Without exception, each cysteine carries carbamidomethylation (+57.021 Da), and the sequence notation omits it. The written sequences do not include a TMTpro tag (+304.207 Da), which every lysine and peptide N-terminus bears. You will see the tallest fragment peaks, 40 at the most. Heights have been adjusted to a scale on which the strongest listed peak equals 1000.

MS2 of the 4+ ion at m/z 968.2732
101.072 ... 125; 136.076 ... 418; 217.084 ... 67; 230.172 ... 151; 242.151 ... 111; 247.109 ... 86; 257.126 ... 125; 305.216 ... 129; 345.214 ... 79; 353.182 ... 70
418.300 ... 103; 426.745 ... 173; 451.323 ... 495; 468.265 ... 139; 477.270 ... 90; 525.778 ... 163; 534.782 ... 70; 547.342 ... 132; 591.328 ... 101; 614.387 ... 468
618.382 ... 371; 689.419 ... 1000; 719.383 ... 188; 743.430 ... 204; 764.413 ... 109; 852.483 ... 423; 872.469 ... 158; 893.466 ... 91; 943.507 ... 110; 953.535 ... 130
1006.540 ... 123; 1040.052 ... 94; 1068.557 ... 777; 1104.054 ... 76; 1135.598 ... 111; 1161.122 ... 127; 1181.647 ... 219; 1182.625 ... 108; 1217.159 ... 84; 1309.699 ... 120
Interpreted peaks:
b4: 689.419
b7: 1068.557
y1: 451.323
y2: 614.387
b5: 852.483
Imm-Y: 136.076
b3: 618.382
b8: 1181.647
y3: 743.430
y4: 872.469
b2: 547.342
b6: 953.535
tag ion: 305.216
QQ internal: 257.126
Imm-Q: 101.072
b9: 1309.699
LQ internal: 242.151
y5: 943.507
SEKD internal: 764.413
b1: 418.300
y15^2: 1217.159
TD internal: 217.084
Putative IDs:
1. LEAAYTDLQQILESEKDLEEAEEYK 0.99
Formula: C153[13C]21H276N32[15N]6O59
Theoretical neutral mass: 3869.0291 Da
Mass error: +8.9 ppm
Share of listed intensity explained: 74%
Bonds covered: 15 of 24
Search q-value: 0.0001
Source protein: Tubulin-specific chaperone A (Tbca, P48428)
Location: 71-95
Species: Mus musculus
Order not fixed by the main ion series: I11-E20

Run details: Species of origin: Mus musculus. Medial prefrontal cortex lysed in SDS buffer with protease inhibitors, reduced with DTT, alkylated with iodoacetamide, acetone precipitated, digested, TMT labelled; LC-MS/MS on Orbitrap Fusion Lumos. Sample conditions: material: medial prefrontal cortex. Protease: trypsin. Measured on Orbitrap Fusion Lumos.